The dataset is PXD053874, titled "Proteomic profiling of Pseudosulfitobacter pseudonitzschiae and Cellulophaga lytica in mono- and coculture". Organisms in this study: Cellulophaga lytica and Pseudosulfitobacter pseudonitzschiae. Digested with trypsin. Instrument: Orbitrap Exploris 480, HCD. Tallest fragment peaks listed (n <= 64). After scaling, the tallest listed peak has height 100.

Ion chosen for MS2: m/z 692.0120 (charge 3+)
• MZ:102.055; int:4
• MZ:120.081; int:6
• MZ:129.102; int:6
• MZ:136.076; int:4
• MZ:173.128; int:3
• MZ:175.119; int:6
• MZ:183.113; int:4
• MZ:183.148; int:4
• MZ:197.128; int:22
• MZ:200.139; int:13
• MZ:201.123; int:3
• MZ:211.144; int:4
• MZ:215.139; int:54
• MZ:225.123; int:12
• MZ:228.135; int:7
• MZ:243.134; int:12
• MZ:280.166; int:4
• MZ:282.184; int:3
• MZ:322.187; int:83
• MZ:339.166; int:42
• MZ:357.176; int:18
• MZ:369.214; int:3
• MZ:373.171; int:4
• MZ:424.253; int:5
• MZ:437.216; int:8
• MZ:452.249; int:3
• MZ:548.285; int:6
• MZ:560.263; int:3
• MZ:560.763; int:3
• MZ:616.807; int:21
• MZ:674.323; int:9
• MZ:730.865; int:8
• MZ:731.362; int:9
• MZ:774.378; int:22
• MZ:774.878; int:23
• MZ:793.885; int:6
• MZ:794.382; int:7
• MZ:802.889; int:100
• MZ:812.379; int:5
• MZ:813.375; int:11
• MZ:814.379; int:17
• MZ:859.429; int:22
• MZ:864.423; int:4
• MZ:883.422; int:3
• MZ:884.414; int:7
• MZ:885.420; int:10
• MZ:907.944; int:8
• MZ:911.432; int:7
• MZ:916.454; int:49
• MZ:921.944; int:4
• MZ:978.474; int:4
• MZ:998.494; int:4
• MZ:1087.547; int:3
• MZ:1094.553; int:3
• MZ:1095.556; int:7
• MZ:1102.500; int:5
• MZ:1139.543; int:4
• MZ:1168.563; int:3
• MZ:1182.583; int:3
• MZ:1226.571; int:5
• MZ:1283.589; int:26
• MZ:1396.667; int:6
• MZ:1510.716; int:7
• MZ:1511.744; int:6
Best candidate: EINLGSLDITFYRDDFR
Estimated confidence: almost certain
Next best: nothing close
Mods: none | Theoretical neutral mass: 2073.0167 Da | Bond coverage: 11 of 16 | Protein: Uracil phosphoribosyltransferase (Celly_0177, F0RGI7) | Organism: Cellulophaga lytica | Neutral mass: 2073.014 Da
What each peak is: [(102.055, "a1"), (120.081, "imm. F"), (136.076, "imm. Y"), (173.128, "int. SL-28"), (175.119, "y1"), (183.113, "int. SL-18"), (200.139, "int. IN-28"), (201.123, "int. SL"), (215.139, "a2"), (225.123, "b2-18"), (228.135, "int. IN"), (243.134, "b2"), (322.187, "y2"), (339.166, "b3-18"), (357.176, "b3"), (373.171, "int. GSLD"), (437.216, "y3"), (452.249, "b4-18"), (560.263, "y8^2"), (560.763, "y8^2 isotope"), (616.807, "y9^2"), (674.323, "y10^2"), (730.865, "y11^2"), (731.362, "y11^2 isotope"), (774.378, "y12^2"), (774.878, "y12^2 isotope"), (793.885, "y13-18^2"), (794.382, "y13-17^2"), (802.889, "y13^2"), (859.429, "y14^2"), (907.944, "y15-17^2"), (916.454, "y15^2"), (1102.500, "y8-17")]